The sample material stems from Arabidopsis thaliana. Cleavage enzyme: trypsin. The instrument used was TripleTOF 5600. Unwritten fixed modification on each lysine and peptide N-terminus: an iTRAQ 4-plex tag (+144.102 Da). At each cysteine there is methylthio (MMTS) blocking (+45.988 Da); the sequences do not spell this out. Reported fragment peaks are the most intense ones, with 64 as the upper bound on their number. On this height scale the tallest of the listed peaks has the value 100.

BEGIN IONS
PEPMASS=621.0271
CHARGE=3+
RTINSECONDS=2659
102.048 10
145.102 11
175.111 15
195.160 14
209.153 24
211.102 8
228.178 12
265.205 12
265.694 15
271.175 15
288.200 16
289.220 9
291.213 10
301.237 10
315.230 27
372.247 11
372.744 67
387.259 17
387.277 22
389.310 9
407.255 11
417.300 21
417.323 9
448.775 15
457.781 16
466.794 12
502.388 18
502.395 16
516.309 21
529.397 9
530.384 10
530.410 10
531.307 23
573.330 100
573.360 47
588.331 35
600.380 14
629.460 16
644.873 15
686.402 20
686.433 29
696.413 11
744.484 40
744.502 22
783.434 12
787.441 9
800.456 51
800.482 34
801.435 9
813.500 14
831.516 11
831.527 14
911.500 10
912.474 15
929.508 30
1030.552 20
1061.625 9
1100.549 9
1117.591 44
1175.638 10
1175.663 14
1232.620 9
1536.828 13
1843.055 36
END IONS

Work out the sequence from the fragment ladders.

The precursor sits at m/z 621.0271 with charge 3+, so the neutral mass is 1860.059 Da.

y-ion series, C-terminus onward, starting at 19.018 (water plus a proton):
y2 288.200: +269.182 = a gap consistent with L/I + R
y3 387.277: +99.077 = V
y4 516.309: +129.032 = E
y5 573.330: +57.021 = G
y7 800.456: +227.126 = a gap consistent with A + R, or L/I + N, or Q + V
y8 929.508: +129.052 = E
y9 1030.552: +101.044 = T
y10 1117.591: +87.039 = S
y11 1232.620: +115.029 = D
MH+ - last y ion: 628.45 = a gap that this step does not resolve

b ladder as read from the N-terminus, with a proton (1.007) as the base:
b1 417.300: +416.293 = K(+144.10) with the terminal +144.10
b2 530.384: +113.084 = L/I
b3 629.460: +99.076 = V
b4 744.484: +115.024 = D
b5 831.516: +87.032 = S
b7 1061.625: +230.109 = a gap consistent with E + T, or M + V
b8 1175.663: +114.038 = N

From b 1175.663, y 573.330 and the neutral mass: 113.08 = L/I

Together the steps give KLVDSTENLGEV[269.182], with each open stretch written as its mass. Mass does not tell L from I, so L stands for either.

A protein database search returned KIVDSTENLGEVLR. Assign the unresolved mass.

- LR: calculated 269.185, observed 269.182
The peptide's calculated mass is 1860.056 Da.

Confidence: very strong
Annotation:
  288.200 y2
  387.277 y3
  516.309 y4
  573.330 y5
  800.456 y7
  929.508 y8
  1030.552 y9
  1117.591 y10
  1232.620 y11
  417.300 b1
  209.153 b1++
  530.384 b2
  265.694 b2++
  629.460 b3
  315.230 b3++
  744.484 b4
  372.744 b4++
  831.516 b5
  466.794 b6++
  1061.625 b7
  531.307 b7++
  1175.663 b8
  588.331 b8++
  644.873 b9++
  787.441 b12++
  271.175 y2-NH3
  783.434 y7-NH3
  911.500 y8-H2O
  912.474 y8-NH3
  1100.549 y10-NH3
  813.500 b5-H2O
  407.255 b5-H2O++
  457.781 b6-H2O++
  389.310 a1
  502.395 a2